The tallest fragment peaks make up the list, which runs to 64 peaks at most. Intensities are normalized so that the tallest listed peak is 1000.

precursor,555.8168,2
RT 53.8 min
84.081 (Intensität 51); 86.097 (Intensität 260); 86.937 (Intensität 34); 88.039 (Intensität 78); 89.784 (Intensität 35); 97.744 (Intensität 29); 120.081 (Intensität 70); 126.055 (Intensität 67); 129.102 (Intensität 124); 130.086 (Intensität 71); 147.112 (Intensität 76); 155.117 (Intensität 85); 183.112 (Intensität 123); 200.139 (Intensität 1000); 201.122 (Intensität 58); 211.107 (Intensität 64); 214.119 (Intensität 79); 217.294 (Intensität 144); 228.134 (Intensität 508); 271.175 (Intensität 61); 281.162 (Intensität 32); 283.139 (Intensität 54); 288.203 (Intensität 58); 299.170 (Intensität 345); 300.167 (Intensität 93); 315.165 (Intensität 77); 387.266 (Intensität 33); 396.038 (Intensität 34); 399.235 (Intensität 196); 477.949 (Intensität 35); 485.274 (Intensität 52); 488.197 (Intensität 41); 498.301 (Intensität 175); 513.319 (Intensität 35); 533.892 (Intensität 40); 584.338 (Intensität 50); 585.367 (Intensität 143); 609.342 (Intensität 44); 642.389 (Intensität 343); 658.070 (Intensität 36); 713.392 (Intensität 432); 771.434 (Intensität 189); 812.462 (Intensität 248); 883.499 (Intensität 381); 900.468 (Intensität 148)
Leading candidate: NLAVSQVVH(+15.99)K
Match confidence: 0.90
Modified residues: oxidation on H9; Intensity explained: 69%; Protein: Alpha-1-antichymotrypsin (SERPINA3, P01011); Protein positions: 351-360; Protein's organism: Homo sapiens; Order taken from the database: N1-L2
Assigned peaks: immonium K-17 at 84.081, immonium L/I at 86.097, y1-18 at 129.102, y1-17 at 130.086, y1 at 147.112, a2 at 200.139, b2-17 at 211.107, b2 at 228.134, a3 at 271.175, b3-18 at 281.162, y2-17 at 283.139, b3 at 299.170, y2 at 300.167, int VSQ at 315.165, y3 at 399.235, b5 at 485.274, y4 at 498.301, y5-17 at 609.342, y6 at 713.392, y7 at 812.462, y8 at 883.499

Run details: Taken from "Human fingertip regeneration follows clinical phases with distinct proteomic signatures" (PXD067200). Species: Homo sapiens. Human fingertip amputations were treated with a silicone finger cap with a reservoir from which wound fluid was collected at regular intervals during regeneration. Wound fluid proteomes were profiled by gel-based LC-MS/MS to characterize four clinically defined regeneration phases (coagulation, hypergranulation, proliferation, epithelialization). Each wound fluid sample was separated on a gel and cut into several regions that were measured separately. The sample: material: wound fluid; clinical group: fingertip amputation wound; treatment: silicone finger cap. The proteins were cleaved with trypsin. Mass spectrometer used: Q Exactive HF.